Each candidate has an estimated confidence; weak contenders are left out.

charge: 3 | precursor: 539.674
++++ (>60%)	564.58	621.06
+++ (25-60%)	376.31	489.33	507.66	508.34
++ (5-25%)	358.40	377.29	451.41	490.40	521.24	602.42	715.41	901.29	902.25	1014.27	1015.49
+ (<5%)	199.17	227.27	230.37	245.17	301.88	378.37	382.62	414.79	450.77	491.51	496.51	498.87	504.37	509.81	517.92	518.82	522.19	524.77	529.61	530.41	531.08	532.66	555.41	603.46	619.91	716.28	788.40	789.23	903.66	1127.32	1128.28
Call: [+229.1629]-FPQ[+0.9840]IGELILK[+229.1629]
Estimated confidence: probable, 95%
Formula: C72[13C]8H131N13[15N]2O19
Explained intensity: 72%
Backbone bonds with an ion: 7 of 9
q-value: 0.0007
Protein: Pre-mRNA-splicing factor CWC22 homolog (CWC22, Q9HCG8)
Protein positions: 226-235
Measured neutral mass: 1616.000 Da
Peak assignments: 376.31 y1, 489.33 y2, 602.42 y3, 301.88 y3^2, 715.41 y4, 901.29 y6, 451.41 y6^2, 507.66 y7^2, 621.06 y9^2, 564.58 b8^2, 490.40 y2 iso1

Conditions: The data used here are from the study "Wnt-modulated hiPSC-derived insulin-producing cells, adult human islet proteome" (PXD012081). The biological material was derived from Homo sapiens. Recorded for this sample: run type: fraction series; material: hiPSC-derived pancreatic endocrine cells and adult pancreatic islets (mixed in TMT pool); extract: basic pH reversed-phase peptide fraction. The digest was prepared with trypsin. The measurements used Orbitrap Fusion as the mass spectrometer and CID for fragmentation. Low-resolution MS/MS; allow 0.5 m/z on fragment masses.